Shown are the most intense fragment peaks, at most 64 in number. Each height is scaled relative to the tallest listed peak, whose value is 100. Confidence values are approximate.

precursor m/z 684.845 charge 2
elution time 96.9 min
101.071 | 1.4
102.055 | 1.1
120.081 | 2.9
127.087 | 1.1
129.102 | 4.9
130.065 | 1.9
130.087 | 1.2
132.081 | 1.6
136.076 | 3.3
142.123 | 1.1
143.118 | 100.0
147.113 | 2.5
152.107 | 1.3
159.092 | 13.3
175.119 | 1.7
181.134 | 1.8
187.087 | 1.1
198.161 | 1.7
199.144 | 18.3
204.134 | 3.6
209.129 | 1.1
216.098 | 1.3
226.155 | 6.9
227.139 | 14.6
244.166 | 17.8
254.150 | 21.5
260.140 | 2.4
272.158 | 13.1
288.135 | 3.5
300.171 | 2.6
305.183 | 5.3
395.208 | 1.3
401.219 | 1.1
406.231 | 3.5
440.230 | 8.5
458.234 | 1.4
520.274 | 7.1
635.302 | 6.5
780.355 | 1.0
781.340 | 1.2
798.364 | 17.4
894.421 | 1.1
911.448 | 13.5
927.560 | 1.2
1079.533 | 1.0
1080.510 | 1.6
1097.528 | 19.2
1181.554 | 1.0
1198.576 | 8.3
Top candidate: (+57.02)-ITWLYDNTTGK
Reliability: very likely
Close rivals: none
Modified residues: carbamidomethylation on the N-terminus | Intensity explained: 82% | Backbone bonds with an ion: 10 of 10 | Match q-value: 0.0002 | Protein match: Protein-glutamine gamma-glutamyltransferase E (TGM3, Q08188) | Location: 398-408 | Protein's organism: Homo sapiens | Neutral mass: 1367.675 Da | Order not fixed by the main ion series: none
Labelled peaks:
ion	m/z
y1	147.11
y2	204.13
y3	305.18
y4	406.23
y5	520.27
y6	635.30
y7	798.36
y8	911.45
y9	1097.53
y10	1198.58
b2	272.16
y1-H2O	129.10
y1-NH3	130.09
y7-H2O	780.36
y7-NH3	781.34
y8-NH3	894.42
y9-NH3	1080.51
y10-NH3	1181.55
b2-H2O	254.15
b3-H2O	440.23
a1	143.12
a2	244.17
int. NT	216.10
int. TW-CO	260.14
int. TW	288.14
int. WL	300.17
int. TWL	401.22
Y immonium	136.08
W immonium	159.09

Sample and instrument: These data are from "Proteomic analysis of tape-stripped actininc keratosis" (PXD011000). Sample source (organism): Homo sapiens. Sample conditions: material: skin stratum corneum (tape strip); clinical group: actinic keratosis lesion. The sample was digested using trypsin. Acquisition details: instrument Q Exactive, fragmentation HCD.